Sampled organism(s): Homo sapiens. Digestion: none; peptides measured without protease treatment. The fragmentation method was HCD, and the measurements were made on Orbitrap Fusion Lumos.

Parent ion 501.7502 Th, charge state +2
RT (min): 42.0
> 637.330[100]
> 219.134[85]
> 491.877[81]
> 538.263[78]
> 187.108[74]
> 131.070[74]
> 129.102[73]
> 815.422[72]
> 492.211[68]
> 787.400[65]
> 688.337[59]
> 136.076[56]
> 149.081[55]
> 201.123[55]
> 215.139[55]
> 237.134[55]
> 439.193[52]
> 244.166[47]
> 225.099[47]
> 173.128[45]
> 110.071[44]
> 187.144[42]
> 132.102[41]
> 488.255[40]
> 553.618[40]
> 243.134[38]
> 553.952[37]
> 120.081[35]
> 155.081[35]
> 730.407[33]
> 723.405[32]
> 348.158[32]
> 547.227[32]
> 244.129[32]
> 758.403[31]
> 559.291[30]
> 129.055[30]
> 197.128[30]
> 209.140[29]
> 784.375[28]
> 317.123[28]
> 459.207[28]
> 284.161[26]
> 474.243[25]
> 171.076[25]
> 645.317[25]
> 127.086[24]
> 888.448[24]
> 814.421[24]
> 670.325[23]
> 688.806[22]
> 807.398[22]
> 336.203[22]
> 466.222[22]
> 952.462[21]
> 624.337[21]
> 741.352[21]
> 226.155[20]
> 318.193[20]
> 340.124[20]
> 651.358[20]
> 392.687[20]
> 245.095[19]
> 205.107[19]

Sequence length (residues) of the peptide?
9 amino acid residues.

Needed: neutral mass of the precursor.
Neutral mass = 2 × (m/z − 1.00728) = 1001.486 Da.

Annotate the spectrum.
219.134,y2 +TV
225.099,b2 +SH
340.124,b3 +D
439.193,b4 +V
538.263,b5 +V
637.330,b6 +V
392.687,b7²⁺ +M(+15.99)
201.123,y2-H2O
348.158,y3-H2O
110.071,imm H

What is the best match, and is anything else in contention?
SHDVVVM(+15.99)TV (prob. 99%)

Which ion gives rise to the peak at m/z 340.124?
The peak at m/z 340.124 is b3: the first 3 residues (SHD), charge 1+.

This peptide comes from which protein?
Solute carrier family 38 member 6 (SLC38A6, Q8IZM9), residues 324 to 332.

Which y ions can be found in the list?
y2.